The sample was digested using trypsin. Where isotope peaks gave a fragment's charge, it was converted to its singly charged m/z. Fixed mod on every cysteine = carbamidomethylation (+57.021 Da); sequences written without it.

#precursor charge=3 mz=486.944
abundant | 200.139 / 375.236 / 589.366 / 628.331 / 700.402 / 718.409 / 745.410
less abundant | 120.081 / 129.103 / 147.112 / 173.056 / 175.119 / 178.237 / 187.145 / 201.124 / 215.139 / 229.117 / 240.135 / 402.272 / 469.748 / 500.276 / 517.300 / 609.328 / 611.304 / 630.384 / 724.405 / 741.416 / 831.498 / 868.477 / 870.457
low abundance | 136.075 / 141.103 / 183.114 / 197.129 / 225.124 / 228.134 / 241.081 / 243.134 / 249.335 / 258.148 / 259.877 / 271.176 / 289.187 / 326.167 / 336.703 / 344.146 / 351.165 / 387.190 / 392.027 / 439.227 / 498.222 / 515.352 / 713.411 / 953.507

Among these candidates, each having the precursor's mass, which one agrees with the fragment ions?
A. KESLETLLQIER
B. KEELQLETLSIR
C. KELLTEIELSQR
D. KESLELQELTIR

The answer is KEELQLETLSIR, option B.

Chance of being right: 99%
Matched peaks: 175.12 y1; 183.11 internal LS-H2O; 187.15 internal TL-CO; 197.13 internal TL-H2O; 201.12 internal LS; 215.14 internal TL; 225.12 internal EL-H2O; 240.14 b2-H2O; 243.13 internal EL; 258.15 b2; 271.18 y2-NH3; 375.24 y3; 387.19 b3; 500.28 b4; 589.37 y5; 611.30 b5-NH3; 628.33 b5; 700.40 y6-H2O; 718.41 y6; 741.42 b6; 831.50 y7; 870.46 b7; 953.51 b8-H2O